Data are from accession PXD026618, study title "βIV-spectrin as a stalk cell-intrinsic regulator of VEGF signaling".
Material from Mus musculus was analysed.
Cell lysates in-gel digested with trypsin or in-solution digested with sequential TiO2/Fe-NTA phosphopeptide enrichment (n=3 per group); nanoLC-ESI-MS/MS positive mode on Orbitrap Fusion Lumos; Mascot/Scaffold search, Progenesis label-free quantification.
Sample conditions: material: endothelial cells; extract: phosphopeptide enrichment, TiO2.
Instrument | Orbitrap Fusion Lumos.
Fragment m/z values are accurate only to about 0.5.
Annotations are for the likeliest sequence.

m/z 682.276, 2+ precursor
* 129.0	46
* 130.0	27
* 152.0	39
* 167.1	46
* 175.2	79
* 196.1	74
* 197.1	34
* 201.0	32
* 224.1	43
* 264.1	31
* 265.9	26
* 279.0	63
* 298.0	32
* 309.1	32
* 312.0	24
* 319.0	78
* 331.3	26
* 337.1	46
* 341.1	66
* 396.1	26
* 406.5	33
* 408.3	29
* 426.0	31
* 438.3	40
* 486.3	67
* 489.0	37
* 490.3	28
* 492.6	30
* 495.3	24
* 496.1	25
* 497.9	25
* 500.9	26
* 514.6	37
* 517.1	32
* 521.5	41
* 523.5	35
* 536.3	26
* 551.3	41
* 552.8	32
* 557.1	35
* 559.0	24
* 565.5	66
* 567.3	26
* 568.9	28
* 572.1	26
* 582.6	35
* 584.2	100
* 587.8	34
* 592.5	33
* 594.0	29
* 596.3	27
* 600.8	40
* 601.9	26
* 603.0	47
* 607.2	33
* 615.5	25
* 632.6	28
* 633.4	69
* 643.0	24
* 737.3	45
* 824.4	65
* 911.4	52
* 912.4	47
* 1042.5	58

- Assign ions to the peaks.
  y1	175.2
y4	486.3
y7	737.3
y8	824.4
y9	911.4
y10	1042.5
b3-98	224.1
b11-98^2	489.0
p-98^2	633.4

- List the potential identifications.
  #1 GS[Phospho]PMSSGGHPVDR	high, 98%

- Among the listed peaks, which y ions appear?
  y1, y4, y7, y8, y9 and y10.

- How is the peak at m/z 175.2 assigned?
  Assignment for m/z 175.2: y1, i.e. the last residue (R), charge 1+.

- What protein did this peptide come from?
  Uncharacterized protein FLJ45252 homolog (Q6PIU9), residues 247 to 259.